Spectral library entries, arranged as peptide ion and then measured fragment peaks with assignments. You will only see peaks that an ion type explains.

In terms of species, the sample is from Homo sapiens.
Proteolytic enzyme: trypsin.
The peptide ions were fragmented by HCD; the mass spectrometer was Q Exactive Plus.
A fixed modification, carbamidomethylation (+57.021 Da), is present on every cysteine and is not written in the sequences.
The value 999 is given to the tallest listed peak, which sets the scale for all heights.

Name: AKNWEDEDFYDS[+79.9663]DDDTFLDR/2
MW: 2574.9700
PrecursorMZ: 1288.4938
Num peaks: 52
120.081 84 immonium F
136.076 63 immonium Y
158.093 53 y1-NH3
159.092 153 immonium W
175.119 999 y1
183.113 33 b2-NH3
200.139 550 b2
245.076 83 internal ED
273.137 269 internal NW-CO
290.145 293 y2
296.171 134 b3-H2O
297.155 102 b3-NH3
301.129 458 internal NW
314.183 407 b3
403.230 326 y3
430.171 257 internal NWE
472.268 196 a4
483.235 114 b4-NH3
500.261 167 b4
545.202 125 internal NWED
550.300 250 y4
611.288 59 b5-H2O
612.276 79 b5-NH3
629.304 184 b5
651.346 910 y5
744.330 267 b6
766.373 526 y6
856.342 74 b7-NH3
873.379 130 b7
881.401 391 y7
970.382 68 b8-H2O
971.366 35 b8-NH3
988.403 283 b8
996.431 234 y8
1065.449 376 y9-H3PO4
1118.438 59 b9-NH3
1135.458 79 b9
1163.438 197 y9
1180.475 651 y10-H3PO4
1203.980 33 y19-H3PO4++
1204.478 90 y19-H3PO4++ iso1
1239.513 680 precursor-H3PO4++
1278.454 65 y10
1298.533 72 b10
1343.538 504 y11-H3PO4
1413.555 128 b11
1441.499 96 y11
1490.599 422 y12-H3PO4
1588.570 96 y12
1605.633 245 y13-H3PO4
1734.686 132 y14-H3PO4
1849.712 228 y15-H3PO4
Est. probability: 99%

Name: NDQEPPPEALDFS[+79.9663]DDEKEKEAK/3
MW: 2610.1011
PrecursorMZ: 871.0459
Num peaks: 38
101.071 820 immonium Q
102.055 209 immonium E
120.081 77 immonium F
129.102 973 y1-H2O
130.086 272 y1-NH3
147.113 383 y1
202.082 253 a2
212.066 83 b2-H2O
218.150 365 y2
230.078 546 b2
298.140 299 internal PEA
324.155 300 internal EPP
329.182 219 y3-H2O
340.124 225 b3-H2O
341.109 341 b3-NH3
347.192 96 y3
358.136 999 b3
373.136 80 internal DQE
395.192 249 internal PPEA
411.224 75 internal PEAL
469.163 80 b4-H2O
470.154 232 b4-NH3
475.285 283 y4
487.179 434 b4
492.243 196 internal PPPEA
508.275 114 internal PPEAL
526.251 78 internal PEALD
604.335 84 y5
654.303 204 y11-H3PO4++
732.424 108 y6
861.462 89 y7
916.927 485 y16-H3PO4++
955.414 72 b17-H3PO4++
965.456 760 y17-H3PO4++
976.500 84 y8
1013.978 693 y18-H3PO4++
1091.514 89 b10
1422.609 112 b13-H3PO4
Est. probability: 99%